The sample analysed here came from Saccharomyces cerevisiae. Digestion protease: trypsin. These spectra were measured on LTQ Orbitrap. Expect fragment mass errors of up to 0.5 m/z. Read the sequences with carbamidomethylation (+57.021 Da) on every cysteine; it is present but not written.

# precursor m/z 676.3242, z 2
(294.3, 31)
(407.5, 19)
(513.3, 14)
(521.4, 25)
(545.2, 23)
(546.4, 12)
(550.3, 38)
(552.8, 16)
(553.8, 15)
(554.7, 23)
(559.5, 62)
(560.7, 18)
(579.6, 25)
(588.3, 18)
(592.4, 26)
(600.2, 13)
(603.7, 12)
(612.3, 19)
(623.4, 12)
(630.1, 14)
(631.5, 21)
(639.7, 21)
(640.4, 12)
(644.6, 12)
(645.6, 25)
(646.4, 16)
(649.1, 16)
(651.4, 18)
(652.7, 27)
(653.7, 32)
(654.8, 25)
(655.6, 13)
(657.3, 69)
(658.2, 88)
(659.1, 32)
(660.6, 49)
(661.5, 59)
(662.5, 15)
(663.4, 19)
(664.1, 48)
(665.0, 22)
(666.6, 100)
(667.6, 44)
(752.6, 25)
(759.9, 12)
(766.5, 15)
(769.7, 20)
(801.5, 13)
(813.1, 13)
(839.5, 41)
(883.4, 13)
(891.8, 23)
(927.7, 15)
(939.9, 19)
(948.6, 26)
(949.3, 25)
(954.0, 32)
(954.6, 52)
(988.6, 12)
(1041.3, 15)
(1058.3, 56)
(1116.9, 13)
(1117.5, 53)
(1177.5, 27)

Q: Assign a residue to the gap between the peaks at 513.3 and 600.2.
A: Observed difference: 86.9. Matching residue: serine (S). Residue mass: 87.0.

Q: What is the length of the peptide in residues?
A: 11 residues long.

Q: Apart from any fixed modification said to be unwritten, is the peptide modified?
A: Yes, the peptide is modified: a heavy SILAC label on R11.

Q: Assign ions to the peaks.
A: y2 (294.3); y3 (407.5); b4 (513.3); y4 (521.4); y9++ (559.5); y5 (592.4); b5 (600.2); y6 (752.6); y7 (839.5); y8 (954.6); b9 (1058.3); y9 (1117.5)

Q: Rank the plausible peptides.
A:
- AYYDSCANILR(+6) (very high)

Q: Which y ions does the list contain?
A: y2, y3, y4, y5, y6, y7, y8 and y9.